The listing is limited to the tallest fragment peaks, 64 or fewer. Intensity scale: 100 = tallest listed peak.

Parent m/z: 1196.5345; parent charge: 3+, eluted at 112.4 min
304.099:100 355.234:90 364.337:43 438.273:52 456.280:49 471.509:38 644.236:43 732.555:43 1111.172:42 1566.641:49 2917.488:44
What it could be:
#1 (ac)-AKLTPGC(cam)EAEAETEAIC(cam)FFVQQFTDM(ox)EHNR - doubtful, 35%
#2 AK(ac)LTPGC(cam)EAEAETEAIC(cam)FFVQQFTDM(ox)EHNR - doubtful, 25%
Ion assignments (first sequence): b3 355.234, b4-H2O 438.273, b4 456.280, internal PGC(cam)EAE 644.236, y26++ 1566.641

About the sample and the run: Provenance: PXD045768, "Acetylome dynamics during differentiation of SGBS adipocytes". Taxon: Homo sapiens. Sample details: strain: SGBS; material: differentiating adipocytes (cells); treatment: adipogenic differentiation; extract: acetyl-lysine immunoaffinity enriched peptides. Protease for the digest: trypsin. Which instrument? Q Exactive HF.